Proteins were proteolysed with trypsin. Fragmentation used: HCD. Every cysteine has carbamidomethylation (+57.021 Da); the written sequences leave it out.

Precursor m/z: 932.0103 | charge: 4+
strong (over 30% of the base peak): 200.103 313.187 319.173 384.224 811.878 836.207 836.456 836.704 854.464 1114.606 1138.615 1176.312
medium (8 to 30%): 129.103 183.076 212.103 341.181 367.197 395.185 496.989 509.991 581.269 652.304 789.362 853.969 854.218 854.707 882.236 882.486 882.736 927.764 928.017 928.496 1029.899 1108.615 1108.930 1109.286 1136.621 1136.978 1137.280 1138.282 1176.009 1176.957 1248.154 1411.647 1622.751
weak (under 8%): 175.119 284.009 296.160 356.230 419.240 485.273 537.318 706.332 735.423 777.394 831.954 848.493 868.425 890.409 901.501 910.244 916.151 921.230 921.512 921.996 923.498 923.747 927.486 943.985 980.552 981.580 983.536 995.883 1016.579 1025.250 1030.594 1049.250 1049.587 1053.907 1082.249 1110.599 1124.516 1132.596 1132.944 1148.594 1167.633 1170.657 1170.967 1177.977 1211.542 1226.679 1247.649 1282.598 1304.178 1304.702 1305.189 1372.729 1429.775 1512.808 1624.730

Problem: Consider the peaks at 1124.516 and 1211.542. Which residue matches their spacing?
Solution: The gap comes to 87.026. The residue that fits is serine (S), residue mass 87.032.

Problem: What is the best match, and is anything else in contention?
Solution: AQLAPSATKLHISLSLERLSVKVASSFTHAFDGSR
Estimated confidence: 99%
Other candidates: none

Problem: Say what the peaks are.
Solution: y31 3+ (1114.61), b2 (200.10), b3 (313.19), y32 3+ M+1 (1138.62), b4 (384.22), y3 (319.17), y32 4+ M+2 (854.46), y33 4+ M+1 (882.49), y33 4+ M+2 (882.74), y32 4+ M+1 (854.22), y32 3+ (1138.28), p-NH3 4+ M+1 (928.02), p-NH3 4+ (927.76), b2-NH3 (183.08), y32 4+ (853.97), y6 (652.30), y5 (581.27), y23 2+ M+1 (1248.15), y7 (789.36), b4-NH3 (367.20), y33 4+ (882.24), y7 2+ (395.19), y25 2+ (1372.73), y11 (1211.54), y1 (175.12), y30 3+ (1082.25), a4 (356.23), y8 (890.41), b10 (981.58), y23 2+ (1247.65), b3-NH3 (296.16), int. PSATK (485.27), b29 3+ (1025.25), y10 (1124.52), y27 3+ (995.88)